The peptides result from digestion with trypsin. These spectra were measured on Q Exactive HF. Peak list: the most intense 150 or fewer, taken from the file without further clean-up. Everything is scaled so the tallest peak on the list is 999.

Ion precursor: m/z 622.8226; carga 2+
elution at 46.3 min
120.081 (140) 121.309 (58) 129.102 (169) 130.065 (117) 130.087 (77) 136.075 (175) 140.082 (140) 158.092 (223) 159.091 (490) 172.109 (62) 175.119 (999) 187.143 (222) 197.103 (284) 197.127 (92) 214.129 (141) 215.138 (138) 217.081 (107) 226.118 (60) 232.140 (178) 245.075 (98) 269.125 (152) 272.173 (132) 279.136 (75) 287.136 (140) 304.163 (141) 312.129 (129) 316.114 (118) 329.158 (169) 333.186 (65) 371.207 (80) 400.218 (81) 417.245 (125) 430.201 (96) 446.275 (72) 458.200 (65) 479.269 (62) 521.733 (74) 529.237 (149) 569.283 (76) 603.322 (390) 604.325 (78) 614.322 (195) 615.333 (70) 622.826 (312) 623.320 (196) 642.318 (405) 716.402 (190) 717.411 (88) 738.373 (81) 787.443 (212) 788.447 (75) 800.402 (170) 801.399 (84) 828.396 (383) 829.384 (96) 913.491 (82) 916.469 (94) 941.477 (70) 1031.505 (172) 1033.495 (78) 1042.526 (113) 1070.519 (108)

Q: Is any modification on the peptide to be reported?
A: No modification to report.

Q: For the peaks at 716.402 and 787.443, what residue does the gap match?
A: The separation is 71.041, consistent with alanine (A) at residue mass 71.037.

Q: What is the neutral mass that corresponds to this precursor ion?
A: In daltons, 1243.631, from (m/z − 1.00728) × 2.

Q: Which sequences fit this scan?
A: GRDEALWIER
Match confidence: confident, 99%

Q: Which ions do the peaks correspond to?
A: 175.119 y1, 304.163 y2, 417.245 y3, 603.322 y4, 716.402 y5, 787.443 y6, 916.469 y7, 1031.505 y8, 214.129 b2, 329.158 b3, 458.200 b4, 529.237 b5, 642.318 b6, 828.396 b7, 941.477 b8, 1070.519 b9, 158.092 y1-NH3, 287.136 y2-NH3, 400.218 y3-NH3, 197.103 b2-NH3, 312.129 b3-NH3, 430.201 a4, 614.322 a6, 800.402 a7, 913.491 a8, 1042.526 a9, 217.081 int. DE-CO, 245.075 int. DE, 316.114 int. DEA, 371.207 int. ALW, 159.091 imm(W), 604.325 y4 M+1, 717.411 y5 M+1, 788.447 y6 M+1, 801.399 a7 M+1